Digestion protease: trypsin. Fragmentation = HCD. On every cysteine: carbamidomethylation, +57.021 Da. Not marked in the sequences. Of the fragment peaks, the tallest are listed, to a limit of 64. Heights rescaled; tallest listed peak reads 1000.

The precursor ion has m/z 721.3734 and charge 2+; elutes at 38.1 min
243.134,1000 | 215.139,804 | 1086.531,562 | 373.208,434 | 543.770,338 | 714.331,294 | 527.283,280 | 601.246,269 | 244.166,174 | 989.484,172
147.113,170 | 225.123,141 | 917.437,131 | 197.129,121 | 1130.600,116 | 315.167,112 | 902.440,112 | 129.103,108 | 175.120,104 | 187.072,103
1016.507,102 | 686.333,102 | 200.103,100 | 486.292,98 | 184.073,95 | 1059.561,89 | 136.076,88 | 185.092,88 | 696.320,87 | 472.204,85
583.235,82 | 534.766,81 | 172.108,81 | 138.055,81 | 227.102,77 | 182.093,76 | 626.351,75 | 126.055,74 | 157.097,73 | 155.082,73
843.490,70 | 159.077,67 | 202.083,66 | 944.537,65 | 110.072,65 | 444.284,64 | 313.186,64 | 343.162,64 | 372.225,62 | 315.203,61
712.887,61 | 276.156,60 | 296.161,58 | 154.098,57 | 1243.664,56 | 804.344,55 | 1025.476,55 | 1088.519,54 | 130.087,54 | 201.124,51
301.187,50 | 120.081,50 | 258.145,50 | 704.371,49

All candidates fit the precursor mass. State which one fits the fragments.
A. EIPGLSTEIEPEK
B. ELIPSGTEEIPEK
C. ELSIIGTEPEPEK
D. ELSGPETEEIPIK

Best fit: B
Matched b and y ions by option: 4 for A, 9 for B, 4 for C and 3 for D.

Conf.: very high
Labelled peaks:
y1	147.11
y2	276.16
y3	373.21
y4	486.29
y8	902.44
y9	989.48
y10	1086.53
y10++	543.77
b2	243.13
y1-H2O	129.10
y1-NH3	130.09
y2-H2O	258.15
y10-H2O++	534.77
b2-H2O	225.12
a2	215.14
int. PS-CO	157.10
int. GT	159.08
int. PS	185.09
int. PE	227.10
int. PSGT	343.16
int. PSGTE	472.20
int. PSGTEE	601.25